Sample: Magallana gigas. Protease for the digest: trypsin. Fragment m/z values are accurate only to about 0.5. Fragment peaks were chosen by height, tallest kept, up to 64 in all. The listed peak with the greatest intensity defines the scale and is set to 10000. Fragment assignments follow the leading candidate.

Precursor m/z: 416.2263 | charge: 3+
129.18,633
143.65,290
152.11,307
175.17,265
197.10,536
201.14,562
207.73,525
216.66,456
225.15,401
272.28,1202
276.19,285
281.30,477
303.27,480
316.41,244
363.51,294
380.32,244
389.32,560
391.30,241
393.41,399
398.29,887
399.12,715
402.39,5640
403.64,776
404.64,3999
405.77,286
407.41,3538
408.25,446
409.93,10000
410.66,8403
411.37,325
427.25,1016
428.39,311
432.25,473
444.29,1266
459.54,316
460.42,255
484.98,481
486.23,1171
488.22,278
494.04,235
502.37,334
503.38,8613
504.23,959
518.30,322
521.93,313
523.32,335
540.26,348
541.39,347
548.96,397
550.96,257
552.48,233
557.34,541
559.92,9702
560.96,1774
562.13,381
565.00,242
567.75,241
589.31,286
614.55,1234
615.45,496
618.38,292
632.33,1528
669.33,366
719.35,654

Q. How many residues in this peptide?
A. Number of residues: 10.

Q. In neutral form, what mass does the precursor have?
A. 1245.657 Da, calculated as (m/z − 1.00728) × 3.

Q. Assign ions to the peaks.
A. {"y1": 175.17, "y2": 303.27, "y3": 432.25, "y6²⁺": 402.39, "y8²⁺": 503.38, "y9²⁺": 559.92, "b4": 444.29, "b5": 557.34, "b4-NH3": 427.25, "parent-H2O³⁺": 410.66, "b4-NH3+i": 428.39}

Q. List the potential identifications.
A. KISDLEEEKR
Confidence in the match: confident, 99%

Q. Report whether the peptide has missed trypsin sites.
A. It contains 2, located after K1 and K9.

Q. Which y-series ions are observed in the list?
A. y1, y2, y3, y6, y8 and y9.

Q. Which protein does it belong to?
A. 33 kDa inner dynein arm light chain, axonemal (A0A8W8NK98), residues 191 to 200; it is shared, with other genes numbering 1.

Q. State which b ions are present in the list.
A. b4 and b5.